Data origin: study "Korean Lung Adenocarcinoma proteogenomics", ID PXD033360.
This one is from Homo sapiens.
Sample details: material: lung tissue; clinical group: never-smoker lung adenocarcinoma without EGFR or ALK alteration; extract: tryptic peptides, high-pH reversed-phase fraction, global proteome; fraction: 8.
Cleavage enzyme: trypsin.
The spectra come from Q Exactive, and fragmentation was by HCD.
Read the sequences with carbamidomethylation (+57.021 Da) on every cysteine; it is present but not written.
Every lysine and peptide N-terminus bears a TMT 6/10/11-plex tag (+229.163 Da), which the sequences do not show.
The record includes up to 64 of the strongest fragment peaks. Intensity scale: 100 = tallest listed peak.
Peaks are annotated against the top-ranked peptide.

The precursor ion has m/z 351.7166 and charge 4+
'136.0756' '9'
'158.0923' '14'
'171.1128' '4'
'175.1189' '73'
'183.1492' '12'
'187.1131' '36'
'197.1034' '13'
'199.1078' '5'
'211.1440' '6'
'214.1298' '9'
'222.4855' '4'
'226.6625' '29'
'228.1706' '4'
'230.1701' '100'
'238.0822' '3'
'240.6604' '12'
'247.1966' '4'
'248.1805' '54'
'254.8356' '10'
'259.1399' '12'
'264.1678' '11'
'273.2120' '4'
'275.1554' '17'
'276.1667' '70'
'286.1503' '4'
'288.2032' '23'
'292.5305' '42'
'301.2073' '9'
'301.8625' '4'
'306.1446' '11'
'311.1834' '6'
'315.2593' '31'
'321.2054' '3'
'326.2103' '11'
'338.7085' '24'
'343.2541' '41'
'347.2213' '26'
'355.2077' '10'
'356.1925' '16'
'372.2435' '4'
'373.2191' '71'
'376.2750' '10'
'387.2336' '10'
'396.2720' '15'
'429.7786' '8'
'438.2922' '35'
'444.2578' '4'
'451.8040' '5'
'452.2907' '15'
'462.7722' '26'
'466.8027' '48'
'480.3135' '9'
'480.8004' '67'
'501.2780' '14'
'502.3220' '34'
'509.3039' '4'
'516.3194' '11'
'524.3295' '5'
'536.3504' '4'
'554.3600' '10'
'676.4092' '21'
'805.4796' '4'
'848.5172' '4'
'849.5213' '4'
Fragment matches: y1-17 158.09, int. LG 171.11, y1 175.12, int. PL-28 183.15, y3^2+ 187.11, int. PT 199.11, int. PL 211.14, int. GR 214.13, cleaved tag 230.17, b2^2+ 240.66, y2-17 259.14, b5^3+ 264.17, y2 276.17, b6^3+ 301.86, int. GRP 311.18, a1 315.26, b4-17^2+ 338.71, b1 343.25, b4^2+ 347.22, y3-18 355.21, y3-17 356.19, y3 373.22, b5-17^2+ 387.23, y4 444.26, b6^2+ 452.29, y9^2+ 462.77, b2 480.31, b7^2+ 480.80, y5 501.28, b8^2+ 516.32, b4-17 676.41
Sequence: LHGRPLGAPTR
Assignment confidence: 99%
Formula: C59[13C]4H107N20[15N]O15 | Monoisotopic mass: 1402.8360 Da | Precursor mass error: +0.9 ppm | Bond coverage: 9 of 10 | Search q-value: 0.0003 | Source protein: Laminin subunit alpha-5 (LAMA5, O15230) | Protein positions: 3496-3506 | Measured neutral mass: 1402.837 Da | Order taken from the database: G3-R4